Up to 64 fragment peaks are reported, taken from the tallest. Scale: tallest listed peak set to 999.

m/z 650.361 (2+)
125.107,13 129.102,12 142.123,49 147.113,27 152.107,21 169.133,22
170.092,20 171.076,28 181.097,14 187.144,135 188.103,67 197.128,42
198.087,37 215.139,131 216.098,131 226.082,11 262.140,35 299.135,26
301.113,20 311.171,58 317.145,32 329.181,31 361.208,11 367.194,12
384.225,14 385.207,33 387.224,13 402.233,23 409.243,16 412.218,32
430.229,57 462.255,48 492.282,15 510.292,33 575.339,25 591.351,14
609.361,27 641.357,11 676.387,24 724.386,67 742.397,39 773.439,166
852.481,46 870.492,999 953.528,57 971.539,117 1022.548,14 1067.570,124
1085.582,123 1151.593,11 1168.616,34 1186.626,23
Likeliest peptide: LTNTPPTLTVDK
Estimated confidence: 0.99
Modified residues: none | Chemical formula: C57H98N14O20 | Share of listed intensity explained: 87% | Bond coverage: 11 of 11 | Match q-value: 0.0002 | From protein: Putative Surface associated S-layer protein (NCAV_0187, A0A2K5AP30) | Precursor neutral mass: 1298.707 Da | Stretches of unproven order: none
Assigned peaks:
870.492,y8
773.439,y7
187.144,a2
215.139,b2
216.098,internal TN
1067.570,y10-H2O
1085.582,y10
971.539,y9
188.103,internal TN-CO
311.171,b3-H2O
953.528,y9-H2O
430.229,b4
462.255,y4
852.481,y8-H2O
197.128,b2-H2O
198.087,internal TN-H2O
262.140,y2
1168.616,y11-H2O
510.292,internal PPTLT
412.218,b4-H2O
317.145,internal TNT
329.181,b3
609.361,internal PPTLTV
147.113,y1
299.135,internal TNT-H2O
575.339,y5
676.387,y6
402.233,a4
1186.626,y11
409.243,internal PPTL
387.224,y7++
129.102,y1-H2O
361.208,y3
641.357,precursor-H2O++

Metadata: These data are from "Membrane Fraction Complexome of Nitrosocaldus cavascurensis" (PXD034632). Material from Candidatus Nitrosocaldus cavascurensis was analysed. Recorded for this sample: material: cell membrane fraction; medium: freshwater medium with 1 mM ammonium chloride and 1 mM pyruvate; setting: bioreactor batch culture at 68 °C, pH 7.0; extract: n-dodecyl-beta-D-maltoside solubilized membrane proteins, blue-native PAGE gel bands. Protein digestion was performed with trypsin. For these measurements the instrument was Q Exactive HF. Multiply charged fragments may be listed at their singly charged m/z, since the data were charge-deconvoluted.